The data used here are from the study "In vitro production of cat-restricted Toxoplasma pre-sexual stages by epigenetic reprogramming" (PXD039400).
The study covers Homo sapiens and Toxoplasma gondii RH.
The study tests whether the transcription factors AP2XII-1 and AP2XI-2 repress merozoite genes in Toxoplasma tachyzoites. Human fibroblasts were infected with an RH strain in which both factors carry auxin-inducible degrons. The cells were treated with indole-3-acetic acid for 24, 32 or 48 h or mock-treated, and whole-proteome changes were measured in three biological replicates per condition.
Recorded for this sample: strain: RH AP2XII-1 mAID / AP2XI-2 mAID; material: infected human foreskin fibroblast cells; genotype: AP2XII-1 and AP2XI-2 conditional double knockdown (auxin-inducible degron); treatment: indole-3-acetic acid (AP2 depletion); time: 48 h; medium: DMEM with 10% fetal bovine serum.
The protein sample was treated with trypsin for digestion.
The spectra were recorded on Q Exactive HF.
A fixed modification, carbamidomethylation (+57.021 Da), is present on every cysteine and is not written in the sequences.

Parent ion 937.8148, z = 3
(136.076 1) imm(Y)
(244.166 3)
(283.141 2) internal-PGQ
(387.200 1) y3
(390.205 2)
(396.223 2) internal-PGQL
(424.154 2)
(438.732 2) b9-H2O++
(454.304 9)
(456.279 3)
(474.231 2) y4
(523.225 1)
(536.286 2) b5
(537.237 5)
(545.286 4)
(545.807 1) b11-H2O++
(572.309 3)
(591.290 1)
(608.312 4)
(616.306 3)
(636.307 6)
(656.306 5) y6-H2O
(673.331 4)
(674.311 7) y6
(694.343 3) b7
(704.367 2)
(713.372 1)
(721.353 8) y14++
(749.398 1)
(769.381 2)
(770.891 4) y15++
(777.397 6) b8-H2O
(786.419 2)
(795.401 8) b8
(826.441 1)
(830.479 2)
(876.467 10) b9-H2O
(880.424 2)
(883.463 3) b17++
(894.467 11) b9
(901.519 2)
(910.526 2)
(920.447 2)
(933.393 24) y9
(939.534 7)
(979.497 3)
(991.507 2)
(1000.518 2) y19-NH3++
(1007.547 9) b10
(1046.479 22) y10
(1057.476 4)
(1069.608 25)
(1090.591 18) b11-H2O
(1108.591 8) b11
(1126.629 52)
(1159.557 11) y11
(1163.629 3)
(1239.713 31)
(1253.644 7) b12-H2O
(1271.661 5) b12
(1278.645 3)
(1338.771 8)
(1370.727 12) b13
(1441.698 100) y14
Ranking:
#1 VHIDATGTVLTYVPGQLLGSDEASPDR (99%)
PTMs: none; Error: +4.9 ppm; Share of listed intensity explained: 59%; From protein: 18S rRNA biogenesis protein RCL1 protein (BN1205_023250, B9PGJ4); Location: 63-89
Another precursor seems to contribute: LFEM[+15.9949]VLGPAAYNVPLPK, charge 2, m/z 938.01; its peaks: y2 244.166, b3 390.205, y4 454.304, b4 537.237, b5 636.307, y7 830.479, y8 901.519, y10 1069.608, y11 1126.629, y12 1239.713, y13 1338.771